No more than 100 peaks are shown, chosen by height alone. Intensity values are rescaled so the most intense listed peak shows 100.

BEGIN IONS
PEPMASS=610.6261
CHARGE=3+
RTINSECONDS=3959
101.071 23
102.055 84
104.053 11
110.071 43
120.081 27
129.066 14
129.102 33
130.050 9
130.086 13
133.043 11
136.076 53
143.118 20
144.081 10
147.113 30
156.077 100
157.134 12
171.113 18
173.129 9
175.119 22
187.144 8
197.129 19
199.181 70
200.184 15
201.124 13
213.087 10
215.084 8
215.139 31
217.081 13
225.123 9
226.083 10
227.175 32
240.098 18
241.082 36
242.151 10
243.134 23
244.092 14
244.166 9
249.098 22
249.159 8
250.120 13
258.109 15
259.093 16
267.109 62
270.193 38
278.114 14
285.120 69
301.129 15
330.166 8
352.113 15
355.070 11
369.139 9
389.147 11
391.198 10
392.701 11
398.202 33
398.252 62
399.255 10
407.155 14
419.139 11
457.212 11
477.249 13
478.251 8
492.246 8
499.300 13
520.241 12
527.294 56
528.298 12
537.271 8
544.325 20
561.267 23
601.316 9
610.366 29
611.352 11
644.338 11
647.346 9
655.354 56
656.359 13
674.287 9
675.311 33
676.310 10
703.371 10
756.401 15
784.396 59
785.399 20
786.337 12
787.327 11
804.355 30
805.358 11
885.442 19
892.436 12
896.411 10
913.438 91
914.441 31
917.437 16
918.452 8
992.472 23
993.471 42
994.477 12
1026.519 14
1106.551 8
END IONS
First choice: RLQEQEELENYIEH - firm, 99%
Modified residues: none
Elemental formula: C78H120N22O29
Intensity explained: 64%
Bonds covered: 12 of 13
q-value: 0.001
Neutral mass: 1828.856 Da
Residues the ladder does not order: R1-L2
Peaks accounted for:
- immonium Q, 101.071
- immonium E, 102.055
- immonium H, 110.071
- immonium Y, 136.076
- y1, 156.077
- EL-CO internal, 215.139
- EL-H2O internal, 225.123
- EN-H2O internal, 226.083
- QE-H2O internal, 240.098
- EE-H2O internal, 241.082
- LQ internal, 242.151
- EL internal, 243.134
- EN internal, 244.092
- NY-CO internal, 250.120
- QE internal, 258.109
- EE internal, 259.093
- y2-H2O, 267.109
- b2, 270.193
- NY internal, 278.114
- y2, 285.120
- ENY-H2O internal, 389.147
- NYI internal, 391.198
- b6^2+, 392.701
- y3, 398.202
- b3, 398.252
- b3 13C, 399.255
- ENY internal, 407.155
- a4, 499.300
- LENY internal, 520.241
- b4, 527.294
- b4 13C, 528.298
- y4, 561.267
- b5, 655.354
- b5 13C, 656.359
- y5, 675.311
- y5 13C, 676.310
- a6, 756.401
- b6, 784.396
- b6 13C, 785.399
- y6-H2O, 786.337
- y6-NH3, 787.327
- y6, 804.355
- y6 13C, 805.358
- a7, 885.442
- b7-NH3, 896.411
- b7, 913.438
- b7 13C, 914.441
- y7, 917.437
- b8, 1026.519

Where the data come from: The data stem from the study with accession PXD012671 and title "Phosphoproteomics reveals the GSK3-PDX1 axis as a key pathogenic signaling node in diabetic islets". The study covers Homo sapiens and Mus musculus. Sample details: material: pancreatic islets. The peptides come from proteins digested with trypsin. Instrument = Q Exactive; fragmentation = HCD.